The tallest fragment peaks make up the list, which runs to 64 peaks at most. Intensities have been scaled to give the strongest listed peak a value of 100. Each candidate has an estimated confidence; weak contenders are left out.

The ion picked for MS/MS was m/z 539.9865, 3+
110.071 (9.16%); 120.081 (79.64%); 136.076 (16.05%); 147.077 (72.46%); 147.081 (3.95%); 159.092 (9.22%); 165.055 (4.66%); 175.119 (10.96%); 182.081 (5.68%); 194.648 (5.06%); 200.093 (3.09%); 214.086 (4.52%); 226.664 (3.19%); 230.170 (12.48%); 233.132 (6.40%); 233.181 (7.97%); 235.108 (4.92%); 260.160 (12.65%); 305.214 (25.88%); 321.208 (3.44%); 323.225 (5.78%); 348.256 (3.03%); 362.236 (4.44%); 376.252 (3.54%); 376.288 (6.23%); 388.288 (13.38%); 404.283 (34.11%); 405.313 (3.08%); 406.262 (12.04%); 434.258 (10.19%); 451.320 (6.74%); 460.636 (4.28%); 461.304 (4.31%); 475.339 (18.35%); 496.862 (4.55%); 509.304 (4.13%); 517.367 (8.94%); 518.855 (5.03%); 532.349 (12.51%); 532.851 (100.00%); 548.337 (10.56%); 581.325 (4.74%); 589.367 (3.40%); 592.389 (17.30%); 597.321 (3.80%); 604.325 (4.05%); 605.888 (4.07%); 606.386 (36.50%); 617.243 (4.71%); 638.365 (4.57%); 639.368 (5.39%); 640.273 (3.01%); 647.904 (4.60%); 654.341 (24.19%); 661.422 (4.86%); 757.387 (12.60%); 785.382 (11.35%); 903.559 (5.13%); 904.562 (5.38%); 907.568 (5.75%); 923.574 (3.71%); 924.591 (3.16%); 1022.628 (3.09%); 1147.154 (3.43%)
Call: [TMTpro]-VIK[TMTpro]DFM[Oxidation]IQ (prob. 0.99)
Formula: C62[13C]14H126N12[15N]4O19S | Intensity explained: 54% | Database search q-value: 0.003 | Observed mass: 1616.938 Da
Identified fragments: 147.077 y1 | 260.160 y2 | 404.283 b1 | 517.367 b2 | 475.339 b3(2+) | 532.851 b4(2+) | 606.386 b5(2+) | 376.288 a1 | 548.337 internal-K[TMTpro]D | 661.422 internal-IK[TMTpro]D | 120.081 immonium F | 305.214 intact tag

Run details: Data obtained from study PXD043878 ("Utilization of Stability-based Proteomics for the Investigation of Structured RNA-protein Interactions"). Derived from Homo sapiens. Sample details: strain: LNCaP; material: nuclear lysate. Protease for the digest: trypsin. Spectra from Orbitrap Exploris 480, fragmentation method HCD.